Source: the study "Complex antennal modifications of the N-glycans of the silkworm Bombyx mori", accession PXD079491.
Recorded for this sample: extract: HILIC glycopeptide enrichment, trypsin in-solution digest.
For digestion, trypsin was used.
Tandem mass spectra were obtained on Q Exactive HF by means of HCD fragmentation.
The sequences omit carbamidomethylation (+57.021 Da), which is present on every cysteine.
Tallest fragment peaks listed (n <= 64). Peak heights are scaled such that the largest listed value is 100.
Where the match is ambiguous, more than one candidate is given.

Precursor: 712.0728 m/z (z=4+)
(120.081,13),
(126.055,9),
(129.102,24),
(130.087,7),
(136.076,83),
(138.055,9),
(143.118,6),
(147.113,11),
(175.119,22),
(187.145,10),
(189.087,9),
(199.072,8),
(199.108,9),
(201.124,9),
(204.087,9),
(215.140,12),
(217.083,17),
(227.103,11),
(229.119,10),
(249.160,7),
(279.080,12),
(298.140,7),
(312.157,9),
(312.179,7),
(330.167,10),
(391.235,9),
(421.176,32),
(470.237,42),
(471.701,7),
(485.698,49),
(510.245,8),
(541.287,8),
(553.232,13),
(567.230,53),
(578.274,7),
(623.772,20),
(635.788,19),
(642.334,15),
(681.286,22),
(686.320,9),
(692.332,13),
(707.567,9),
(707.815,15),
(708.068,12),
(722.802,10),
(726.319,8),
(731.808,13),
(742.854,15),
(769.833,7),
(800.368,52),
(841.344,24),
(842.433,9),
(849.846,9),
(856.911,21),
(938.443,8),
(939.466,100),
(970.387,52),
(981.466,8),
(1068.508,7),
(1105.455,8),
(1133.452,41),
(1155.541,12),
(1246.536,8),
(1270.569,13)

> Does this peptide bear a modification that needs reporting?
No, nothing to report.

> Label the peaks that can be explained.
y1+ (175.12), y2+ (312.18), y4+ (541.29), y5+ (642.33), y8+ (939.47), y8++ (470.24), y9+ (1068.51), y10+ (1155.54), y10++ (578.27), y11+ (1270.57), y11++ (635.79), y12++ (692.33), y13++ (742.85), y14++ (800.37), y15++ (856.91), y16++ (938.44), b4+ (510.25), b6+ (726.32), b7+ (841.34), b7++ (421.18), b8+ (970.39), b8++ (485.70), b9+ (1133.45), b9++ (567.23), b10+ (1246.54), b10++ (623.77), b11++ (681.29), b12++ (731.81), b12-H2O++ (722.80), a9+ (1105.46), precursor-H2O++++ (707.57), precursor-NH3++++ (707.82), internal TL-CO (187.15), internal SE-CO (189.09), internal SE-H2O (199.07), internal EP-CO (199.11), internal ID-CO (201.12), internal TL (215.14), internal SE (217.08), internal EP (227.10), internal ID (229.12), internal PEA (298.14), internal IDT-H2O (312.16), internal IDT (330.17), imm Y (136.08), precursor-NH3++++ iso1 (708.07)

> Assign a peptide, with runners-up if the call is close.
#1 TRHDSEDEYIDTLDSEPEATTQHR [firm]

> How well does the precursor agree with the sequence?
The calculated m/z is 712.0681, so the error is +6.6 ppm.